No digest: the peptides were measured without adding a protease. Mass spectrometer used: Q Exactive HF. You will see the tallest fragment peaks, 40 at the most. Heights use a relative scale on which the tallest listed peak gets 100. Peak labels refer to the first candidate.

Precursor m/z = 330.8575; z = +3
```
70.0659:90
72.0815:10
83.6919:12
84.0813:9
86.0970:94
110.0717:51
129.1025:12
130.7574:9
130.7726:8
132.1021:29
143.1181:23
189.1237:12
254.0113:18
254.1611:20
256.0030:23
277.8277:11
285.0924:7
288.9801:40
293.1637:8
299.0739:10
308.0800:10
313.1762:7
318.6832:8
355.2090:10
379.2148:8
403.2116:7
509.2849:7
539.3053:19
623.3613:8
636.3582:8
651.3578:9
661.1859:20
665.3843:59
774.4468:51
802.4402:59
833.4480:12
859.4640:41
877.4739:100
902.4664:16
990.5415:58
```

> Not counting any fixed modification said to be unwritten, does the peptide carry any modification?
No, nothing to report.

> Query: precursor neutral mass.
989.551 Da, calculated as (m/z − 1.00728) × 3.

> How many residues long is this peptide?
It has 9 residues.

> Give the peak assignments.
132.1021,y1
189.1237,y2
539.3053,y5
636.3582,y6
318.6832,y6²⁺
254.1611,b2
355.2090,b3
509.2849,b5
665.3843,b6
802.4402,b7
859.4640,b8
774.4468,a7
70.0659,imm(P)
86.0970,imm(L/I)
110.0717,imm(H)

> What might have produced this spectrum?
PRTPGRHGL
Conf.: very high, 99%

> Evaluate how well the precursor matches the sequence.
From the calculated m/z, 330.8579, an error of -1.2 ppm follows.

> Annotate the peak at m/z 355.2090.
Assignment for m/z 355.2090: b3, i.e. the first 3 residues (PRT), charge 1+.

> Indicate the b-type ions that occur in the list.
b2, b3, b5, b6, b7 and b8.

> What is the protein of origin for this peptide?
FYVE, RhoGEF and PH domain-containing protein 4 (FGD4, Q96M96), residues 50 to 58.